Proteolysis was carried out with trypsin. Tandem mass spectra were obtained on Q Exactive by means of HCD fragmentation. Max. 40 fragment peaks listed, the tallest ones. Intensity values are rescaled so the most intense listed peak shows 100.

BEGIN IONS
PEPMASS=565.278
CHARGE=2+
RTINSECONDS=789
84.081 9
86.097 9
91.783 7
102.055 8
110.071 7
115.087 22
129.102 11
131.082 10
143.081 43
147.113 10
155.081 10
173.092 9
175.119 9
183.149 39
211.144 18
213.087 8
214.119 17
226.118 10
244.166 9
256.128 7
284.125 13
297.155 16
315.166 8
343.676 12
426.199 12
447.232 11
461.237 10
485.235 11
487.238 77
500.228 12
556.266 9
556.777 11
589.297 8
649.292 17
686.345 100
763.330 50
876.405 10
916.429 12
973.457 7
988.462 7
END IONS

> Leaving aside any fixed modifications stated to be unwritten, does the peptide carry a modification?
No, none.

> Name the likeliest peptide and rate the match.
AAATEPGAGAADK [near certain]

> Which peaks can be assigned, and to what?
Imm-K-NH3 = 84.081 | Imm-E = 102.055 | a2 = 115.087 | y1-H2O = 129.102 | b2 = 143.081 | y1 = 147.113 | PG internal = 155.081 | AT internal = 173.092 | b3 = 214.119 | PGA internal = 226.118 | EPG internal = 284.125 | b4-H2O = 297.155 | b4 = 315.166 | y8^2 = 343.676 | b5-H2O = 426.199 | y5 = 461.237 | y11-H2O^2 = 485.235 | prec-H2O^2 = 556.266 | y7 = 589.297 | y8 = 686.345 | y10 = 916.429

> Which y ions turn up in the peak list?
y1, y5, y7, y8 and y10.

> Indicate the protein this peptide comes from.
Myristoylated alanine-rich C-kinase substrate (Marcks, P26645), residues 89 to 101.

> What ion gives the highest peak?
The signal at m/z 686.345 corresponds to y8, namely the last 8 residues (PGAGAADK), charge 1+.